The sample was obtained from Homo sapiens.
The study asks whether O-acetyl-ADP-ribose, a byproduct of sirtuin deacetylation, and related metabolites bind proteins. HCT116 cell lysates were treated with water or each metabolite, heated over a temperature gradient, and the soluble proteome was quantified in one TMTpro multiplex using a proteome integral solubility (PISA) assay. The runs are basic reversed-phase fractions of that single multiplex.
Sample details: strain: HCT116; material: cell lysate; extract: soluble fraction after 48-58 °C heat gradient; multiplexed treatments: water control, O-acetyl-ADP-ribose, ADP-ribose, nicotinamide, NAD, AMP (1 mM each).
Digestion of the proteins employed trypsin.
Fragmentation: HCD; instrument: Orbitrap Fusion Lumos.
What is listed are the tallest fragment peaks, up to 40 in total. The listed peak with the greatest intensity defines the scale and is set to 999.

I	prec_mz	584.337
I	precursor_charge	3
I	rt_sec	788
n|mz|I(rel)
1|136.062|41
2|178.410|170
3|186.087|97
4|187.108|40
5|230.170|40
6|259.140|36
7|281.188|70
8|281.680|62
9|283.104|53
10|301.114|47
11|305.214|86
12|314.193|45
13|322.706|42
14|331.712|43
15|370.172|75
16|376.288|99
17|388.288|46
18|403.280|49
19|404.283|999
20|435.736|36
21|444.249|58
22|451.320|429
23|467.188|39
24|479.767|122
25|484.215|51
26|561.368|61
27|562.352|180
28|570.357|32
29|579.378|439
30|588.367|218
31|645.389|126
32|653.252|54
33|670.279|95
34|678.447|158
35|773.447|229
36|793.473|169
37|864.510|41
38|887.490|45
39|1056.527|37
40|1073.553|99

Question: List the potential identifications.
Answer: [TMTpro]-VPSGQNADVQK[TMTpro]
P(correct): 99%

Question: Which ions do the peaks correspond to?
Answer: 186.087 int GQ, 281.680 y2-NH3 2+, 301.114 int NAD, 305.214 whole tag, 370.172 int PSGQ, 376.288 a1, 404.283 b1, 451.320 y1, 484.215 int PSGQN, 561.368 y2-H2O, 562.352 y2-NH3, 570.357 b3-H2O, 579.378 y2, 588.367 b3, 645.389 b4, 678.447 y3, 773.447 b5, 793.473 y4, 864.510 y5, 887.490 b6, 1056.527 b8-NH3, 1073.553 b8